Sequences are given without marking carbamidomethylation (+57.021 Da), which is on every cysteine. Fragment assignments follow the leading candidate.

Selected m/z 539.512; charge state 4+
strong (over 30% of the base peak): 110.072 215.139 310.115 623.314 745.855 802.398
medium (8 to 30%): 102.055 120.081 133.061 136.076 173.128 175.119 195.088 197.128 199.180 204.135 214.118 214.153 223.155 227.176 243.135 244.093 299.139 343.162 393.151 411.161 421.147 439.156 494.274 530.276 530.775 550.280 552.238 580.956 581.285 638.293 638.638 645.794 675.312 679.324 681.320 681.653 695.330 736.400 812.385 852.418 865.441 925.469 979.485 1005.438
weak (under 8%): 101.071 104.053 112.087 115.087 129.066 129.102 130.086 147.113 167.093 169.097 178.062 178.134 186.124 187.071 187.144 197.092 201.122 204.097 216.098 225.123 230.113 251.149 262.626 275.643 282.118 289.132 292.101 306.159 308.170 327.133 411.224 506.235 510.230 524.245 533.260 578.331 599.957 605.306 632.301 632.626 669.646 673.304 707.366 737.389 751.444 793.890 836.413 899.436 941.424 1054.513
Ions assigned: 175.119: y1, 306.159: y2, 550.280: y4, 275.643: y4²⁺, 679.324: y5, 1005.438: y8, 581.285: y9²⁺, 645.794: y10²⁺, 695.330: y11²⁺, 745.855: y12²⁺, 802.398: y13²⁺, 580.956: y14³⁺, 899.436: y15²⁺, 599.957: y15³⁺, 638.293: y16³⁺, 681.320: y17³⁺, 243.135: b2, 552.238: b5, 865.441: b8, 289.132: y2-NH3, 533.260: y4-NH3, 793.890: y13-NH3²⁺, 225.123: b2-H2O, 215.139: a2, 524.245: a5, 167.093: GH-CO internal, 173.128: TV-CO internal, 195.088: GH internal, 201.122: TV internal, 223.155: HI-CO internal, 251.149: HI internal, 308.170: GHI internal, 310.115: DGH internal, 439.156: EDGH internal, 102.055: imm. E, 104.053: imm. M, 110.072: imm. H, 112.087: imm. R-NH3, 120.081: imm. F, 681.653: y17³⁺ M+1
Best hit: LEDGHITVERPNDEPFMR (0.99)
Molecular formula: C92H143N27O31S; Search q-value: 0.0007; Residues whose order the peaks leave open: P11-D13, P15-F16

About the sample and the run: The enzyme used for digestion was trypsin. Instrument: Q Exactive HF; fragmentation: HCD.